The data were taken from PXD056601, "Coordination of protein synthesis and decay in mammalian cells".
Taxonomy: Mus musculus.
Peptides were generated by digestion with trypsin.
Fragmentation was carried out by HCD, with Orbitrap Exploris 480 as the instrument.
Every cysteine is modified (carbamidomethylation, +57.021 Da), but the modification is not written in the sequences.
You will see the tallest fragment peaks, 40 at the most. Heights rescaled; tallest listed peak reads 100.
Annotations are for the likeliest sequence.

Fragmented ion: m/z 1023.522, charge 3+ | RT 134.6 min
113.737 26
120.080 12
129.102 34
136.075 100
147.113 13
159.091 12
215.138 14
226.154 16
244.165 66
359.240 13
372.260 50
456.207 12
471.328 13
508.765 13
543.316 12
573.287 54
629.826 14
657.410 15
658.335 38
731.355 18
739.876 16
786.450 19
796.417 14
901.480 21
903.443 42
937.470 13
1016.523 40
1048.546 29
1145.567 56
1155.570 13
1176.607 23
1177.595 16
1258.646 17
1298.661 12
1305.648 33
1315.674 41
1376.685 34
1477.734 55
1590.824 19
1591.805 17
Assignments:
147.113,y1+
244.165,y2+
372.260,y3+
471.328,y4+
657.410,y5+
786.450,y6+
901.480,y7+
1048.546,y8+
1176.607,y9+
1305.648,y10+
1376.685,y11+
1477.734,y12+
1590.824,y13+
731.355,b7+
903.443,b9+
1016.523,b10+
508.765,b10++
1145.567,b11+
573.287,b11++
1258.646,b12+
629.826,b12++
1315.674,b13+
658.335,b13++
739.876,b14++
1591.805,b15+
796.417,b15++
129.102,y1-H2O+
226.154,y2-H2O+
456.207,b5-H2O+
1298.661,b13-NH3+
215.138,internal-TL
120.080,immonium F
136.075,immonium Y
159.091,immonium W
Match: N(deam)GSTLKETAIELGYLTAEQFDEWVKPK
Probability correct: 0.85
Modifications: deamidation on N1
Chemical formula: C139H214N32O46
Theoretical neutral mass: 3067.5390 Da
Intensity explained: 91%
Precursor neutral mass: 3067.544 Da
Order not shown by the fragments: N1-E7, T8-A9